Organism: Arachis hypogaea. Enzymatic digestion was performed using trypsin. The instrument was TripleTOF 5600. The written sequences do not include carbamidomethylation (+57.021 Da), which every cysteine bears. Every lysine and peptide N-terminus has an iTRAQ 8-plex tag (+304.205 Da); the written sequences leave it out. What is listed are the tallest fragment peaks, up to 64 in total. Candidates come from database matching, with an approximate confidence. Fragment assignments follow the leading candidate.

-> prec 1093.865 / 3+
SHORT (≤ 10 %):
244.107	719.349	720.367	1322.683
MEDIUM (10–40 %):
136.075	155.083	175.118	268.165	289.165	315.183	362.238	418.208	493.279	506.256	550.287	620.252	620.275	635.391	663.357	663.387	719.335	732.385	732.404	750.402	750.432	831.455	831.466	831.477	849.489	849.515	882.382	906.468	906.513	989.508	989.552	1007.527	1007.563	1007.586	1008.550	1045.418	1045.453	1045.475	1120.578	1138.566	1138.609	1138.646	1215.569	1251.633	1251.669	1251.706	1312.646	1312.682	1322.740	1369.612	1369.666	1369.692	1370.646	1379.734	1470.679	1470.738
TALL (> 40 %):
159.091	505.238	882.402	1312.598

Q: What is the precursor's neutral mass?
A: 3278.573 Da, i.e. (m/z − 1.00728) × 3.

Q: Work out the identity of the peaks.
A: 175.118 y1; 289.165 y3; 418.208 y4; 505.238 y5; 620.275 y6; 719.335 y7; 882.402 y8; 1045.453 y9; 1215.569 y11; 1312.598 y12; 1369.612 y13; 1470.679 y14; 362.238 b1; 493.279 b2; 550.287 b3; 663.387 b4; 750.402 b5; 849.489 b6; 906.513 b7; 1007.563 b8; 1138.609 b9; 1251.669 b10; 1379.734 b12; 732.404 b5-H2O; 831.466 b6-H2O; 989.552 b8-H2O; 1120.578 b9-H2O; 635.391 a4; 155.083 internal GP; 244.107 internal GW; 268.165 internal PGL; 136.075 imm Y; 159.091 imm W

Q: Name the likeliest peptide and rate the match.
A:
- GMGLSVGTMIAGWDETGPGLYYVDSEGGR (prob. 0.99)

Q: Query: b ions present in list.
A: b1, b2, b3, b4, b5, b6, b7, b8, b9, b10 and b12.

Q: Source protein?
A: Proteasome subunit beta (Ahy_B10g102121, A0A444X199), residues 147 to 175; the same sequence is also encoded elsewhere (other genes: 1).

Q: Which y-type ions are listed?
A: y1, y3, y4, y5, y6, y7, y8, y9, y11, y12, y13 and y14.

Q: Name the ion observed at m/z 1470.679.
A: m/z 1470.679 is y14: the last 14 residues (TGPGLYYVDSEGGR), charge 1+.